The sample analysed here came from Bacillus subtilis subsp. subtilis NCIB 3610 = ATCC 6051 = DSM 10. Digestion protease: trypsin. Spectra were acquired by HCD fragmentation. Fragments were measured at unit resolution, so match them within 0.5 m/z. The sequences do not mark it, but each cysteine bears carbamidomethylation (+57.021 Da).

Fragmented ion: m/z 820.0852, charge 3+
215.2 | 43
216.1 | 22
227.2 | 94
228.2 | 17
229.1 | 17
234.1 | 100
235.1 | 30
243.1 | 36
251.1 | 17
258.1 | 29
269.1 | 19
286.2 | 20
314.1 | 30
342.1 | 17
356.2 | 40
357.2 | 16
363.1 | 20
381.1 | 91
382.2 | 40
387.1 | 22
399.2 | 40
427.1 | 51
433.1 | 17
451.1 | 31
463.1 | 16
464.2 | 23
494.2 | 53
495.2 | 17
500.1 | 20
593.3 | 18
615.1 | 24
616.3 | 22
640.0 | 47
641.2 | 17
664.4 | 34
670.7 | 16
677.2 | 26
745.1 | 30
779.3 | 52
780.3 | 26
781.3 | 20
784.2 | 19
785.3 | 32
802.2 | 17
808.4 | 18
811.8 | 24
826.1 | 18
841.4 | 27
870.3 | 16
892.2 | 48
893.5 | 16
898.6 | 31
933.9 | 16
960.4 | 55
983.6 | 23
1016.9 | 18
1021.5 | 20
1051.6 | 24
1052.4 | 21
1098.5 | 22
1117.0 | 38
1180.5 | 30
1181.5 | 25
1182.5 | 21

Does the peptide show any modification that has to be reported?
No modification to report.

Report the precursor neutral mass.
It is 2457.234 Da, since (m/z − 1.00728) × 3 gives that value.

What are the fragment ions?
y(2) 234.1 | y(3) 381.1 | y(4) 494.2 | y(5) 593.3 | y(6) 664.4 | y(7) 779.3 | y(9) 1021.5 | y(11)++ 640.0 | y(14)++ 826.1 | y(16)++ 960.4 | y(19)++ 1117.0 | b(2) 227.2 | b(3) 356.2 | b(4) 427.1 | b(7) 808.4 | b(9) 1051.6 | b(10) 1180.5 | b(16)++ 933.9 | y(4) isotope 495.2 | y(7) isotope 780.3

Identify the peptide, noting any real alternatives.
LIEALHMKDEPCEIDAVIFSK
ID confidence: 99%